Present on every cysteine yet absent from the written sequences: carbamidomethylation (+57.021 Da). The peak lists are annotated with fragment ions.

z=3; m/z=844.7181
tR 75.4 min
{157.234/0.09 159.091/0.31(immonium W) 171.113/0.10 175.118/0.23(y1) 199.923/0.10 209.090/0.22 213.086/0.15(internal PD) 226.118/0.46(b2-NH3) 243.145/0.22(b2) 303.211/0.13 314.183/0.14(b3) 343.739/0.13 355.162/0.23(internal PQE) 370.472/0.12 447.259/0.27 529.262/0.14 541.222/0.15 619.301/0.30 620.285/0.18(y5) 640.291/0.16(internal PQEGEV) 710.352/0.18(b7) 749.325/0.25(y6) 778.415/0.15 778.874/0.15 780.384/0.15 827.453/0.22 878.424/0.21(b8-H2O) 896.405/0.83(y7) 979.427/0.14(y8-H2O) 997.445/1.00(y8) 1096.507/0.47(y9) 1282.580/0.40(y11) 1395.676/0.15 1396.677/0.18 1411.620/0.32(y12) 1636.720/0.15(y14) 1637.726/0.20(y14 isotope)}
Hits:
  NKAPSPDWPQEGEVTFENAEMR (very strong, 99%)
Modifications: none; Elemental formula: C109H162N30O38S; Precursor error: -2.5 ppm; Matched intensity: 69%; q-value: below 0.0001; Source protein: ATP-binding cassette sub-family C member 5 (ABCC5, O15440); Order taken from the database: N1-K2, P4-D7, P9-Q10, G12-E13, N18-M21

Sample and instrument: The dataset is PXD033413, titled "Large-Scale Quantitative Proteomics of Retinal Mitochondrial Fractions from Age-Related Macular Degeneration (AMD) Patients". The sample was taken from Homo sapiens. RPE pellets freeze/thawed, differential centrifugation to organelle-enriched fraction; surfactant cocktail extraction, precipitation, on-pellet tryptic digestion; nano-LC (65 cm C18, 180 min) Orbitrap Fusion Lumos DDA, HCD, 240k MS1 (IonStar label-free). The sample: material: retinal pigment epithelium, organelle-enriched fraction; clinical group: no AMD (Minnesota Grading System stage 1). The proteins underwent trypsin digestion. MS instrument: Orbitrap Fusion Lumos.